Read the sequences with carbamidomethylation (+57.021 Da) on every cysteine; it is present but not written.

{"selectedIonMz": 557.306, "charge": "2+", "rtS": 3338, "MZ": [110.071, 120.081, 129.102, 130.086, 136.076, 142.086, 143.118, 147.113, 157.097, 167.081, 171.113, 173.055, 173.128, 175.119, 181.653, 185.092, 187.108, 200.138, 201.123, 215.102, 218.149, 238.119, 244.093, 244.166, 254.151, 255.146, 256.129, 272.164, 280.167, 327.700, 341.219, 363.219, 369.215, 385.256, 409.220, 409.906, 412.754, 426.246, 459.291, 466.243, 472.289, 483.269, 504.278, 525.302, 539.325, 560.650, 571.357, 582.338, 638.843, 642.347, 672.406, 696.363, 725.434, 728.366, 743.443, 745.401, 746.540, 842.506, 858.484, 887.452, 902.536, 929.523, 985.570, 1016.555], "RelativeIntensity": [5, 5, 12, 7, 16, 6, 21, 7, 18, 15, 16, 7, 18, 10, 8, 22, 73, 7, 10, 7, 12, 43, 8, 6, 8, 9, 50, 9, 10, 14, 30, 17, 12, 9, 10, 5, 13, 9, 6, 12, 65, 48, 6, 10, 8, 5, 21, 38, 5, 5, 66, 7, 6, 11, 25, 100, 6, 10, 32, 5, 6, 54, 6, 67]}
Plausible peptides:
1. PSAIYVGPGPR (confident)
PTMs: none | Molecular formula: C51H80N14O14 | Calculated monoisotopic mass: 1112.5978 Da | Neutral mass: 1112.597 Da
Annotated peaks: 175.119 is y(1)+ | 426.246 is y(4)+ | 483.269 is y(5)+ | 582.338 is y(6)+ | 745.401 is y(7)+ | 858.484 is y(8)+ | 929.523 is y(9)+ | 1016.555 is y(10)+ | 185.092 is b(2)+ | 256.129 is b(3)+ | 369.215 is b(4)+ | 255.146 is y(2)-NH3+ | 409.220 is y(4)-NH3+ | 466.243 is y(5)-NH3+ | 167.081 is b(2)-H2O+ | 238.119 is b(3)-H2O+ | 157.097 is a(2)+ | 341.219 is a(4)+ | 254.151 is int(VGP) | 136.076 is Imm-Y

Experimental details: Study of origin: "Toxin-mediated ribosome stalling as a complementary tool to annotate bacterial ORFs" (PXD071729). Taxonomy: Mycobacterium tuberculosis H37Rv. The proteins underwent trypsin digestion. Run on Orbitrap Eclipse.